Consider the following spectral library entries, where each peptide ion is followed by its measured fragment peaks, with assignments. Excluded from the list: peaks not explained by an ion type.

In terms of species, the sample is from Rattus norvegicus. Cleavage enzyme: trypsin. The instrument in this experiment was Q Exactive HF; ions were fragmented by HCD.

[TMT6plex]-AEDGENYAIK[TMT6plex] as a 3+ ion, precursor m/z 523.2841
102.055  17 = imm. E, 136.076  92 = imm. Y, 187.072  4 = int(GE), 207.114  2 = int(YA-CO), 230.171  33 = whole tag, 235.108  3 = int(YA), 250.119  4 = int(NY-CO), 273.213  3 = a1
278.113  2 = int(NY), 301.209  8 = b1, 359.252  3 = y1-NH3, 376.276  100 = y1, 402.252  2 = a2, 430.252  5 = b2, 489.361  89 = y2, 545.277  14 = b3
560.398  33 = y3, 602.297  17 = b4, 703.349  6 = a5, 723.462  3 = y4, 731.340  26 = b5, 817.390  6 = a6, 845.386  53 = b6, 980.451  3 = a7
1008.448  4 = b7, 1079.477  4 = b8
Est. probability: 0.99

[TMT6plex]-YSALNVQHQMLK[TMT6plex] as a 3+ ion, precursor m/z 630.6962
101.071  28 = imm. Q, 104.053  43 = imm. M, 110.072  85 = imm. H, 136.076  12 = imm. Y, 228.134  6 = int(LN), 230.171  89 = whole tag, 266.125  20 = int(QH), 376.276  100 = y1
393.233  5 = b1, 443.265  19 = y5²⁺, 489.360  44 = y2, 523.310  15 = a3, 551.304  27 = b3, 571.810  14 = b8²⁺, 620.404  67 = y3, 625.017  19 = precursor-NH3³⁺
635.843  18 = b9²⁺, 664.389  30 = b4, 731.435  16 = y4-NH3, 748.462  54 = y4, 778.431  81 = b5, 849.499  6 = a6, 877.499  33 = b6, 885.522  32 = y5
1005.558  48 = b7
Est. probability: 0.99

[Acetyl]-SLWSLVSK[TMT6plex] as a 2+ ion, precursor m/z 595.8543
159.092  100 = imm. W, 225.124  19 = b2-H2O, 230.171  30 = whole tag, 243.135  14 = b2, 256.108  4 = int(WS-H2O), 274.118  3 = int(WS), 376.276  47 = y1, 401.219  4 = a3
429.216  12 = b3, 463.309  88 = y2, 498.236  25 = b4-H2O, 516.245  6 = b4, 562.376  64 = y3, 611.317  7 = b5-H2O, 675.466  18 = y4, 762.494  35 = y5
Est. probability: 0.99